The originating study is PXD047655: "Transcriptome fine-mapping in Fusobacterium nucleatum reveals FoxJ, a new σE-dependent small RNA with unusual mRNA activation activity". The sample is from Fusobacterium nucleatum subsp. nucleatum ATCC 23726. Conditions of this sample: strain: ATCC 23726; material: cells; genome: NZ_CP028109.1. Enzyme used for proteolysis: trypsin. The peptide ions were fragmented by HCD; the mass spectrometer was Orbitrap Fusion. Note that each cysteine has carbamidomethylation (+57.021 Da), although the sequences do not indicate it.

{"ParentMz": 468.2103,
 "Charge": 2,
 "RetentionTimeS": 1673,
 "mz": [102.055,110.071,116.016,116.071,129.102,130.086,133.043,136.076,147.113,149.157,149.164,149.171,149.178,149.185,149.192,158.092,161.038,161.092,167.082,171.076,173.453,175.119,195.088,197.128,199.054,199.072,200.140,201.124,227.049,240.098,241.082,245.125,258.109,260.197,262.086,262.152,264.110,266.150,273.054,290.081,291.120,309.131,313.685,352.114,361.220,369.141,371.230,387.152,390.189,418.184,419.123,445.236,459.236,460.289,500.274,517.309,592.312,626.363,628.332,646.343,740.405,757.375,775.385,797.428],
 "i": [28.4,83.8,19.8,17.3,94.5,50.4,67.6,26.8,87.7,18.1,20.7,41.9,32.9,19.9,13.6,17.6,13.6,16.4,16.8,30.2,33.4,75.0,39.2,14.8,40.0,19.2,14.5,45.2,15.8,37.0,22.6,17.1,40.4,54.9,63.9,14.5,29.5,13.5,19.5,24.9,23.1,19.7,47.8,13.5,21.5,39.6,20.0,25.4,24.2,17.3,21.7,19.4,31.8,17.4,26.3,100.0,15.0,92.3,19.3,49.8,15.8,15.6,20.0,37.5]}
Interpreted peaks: y1 +K 147.11; y2 +L 260.20; y5 +EQE 646.34; y6 +E 775.39; b2 +CE 290.08; b3 +E 419.12; y1-H2O 129.10; y1-NH3 130.09; y3-H2O 371.23; y4-NH3 500.27; y5-H2O 628.33; y6-H2O 757.38; a1 133.04; a2 262.09; int. EEQ-H2O 369.14; int. EEQ 387.15; imm(E) 102.06
Peptide: CEEQELK
Probability: 99%
Also possible: none
PTMs: only the fixed ones; Chemical formula: C37H62N10O16S; Calculated mass: 934.4066 Da; Explained intensity: 34%; Bonds covered: 5 of 6; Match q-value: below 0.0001; Source protein: Fructose-1,6-bisphosphatase (glpX, D5RCD7); Order not shown by the fragments: Q4-E5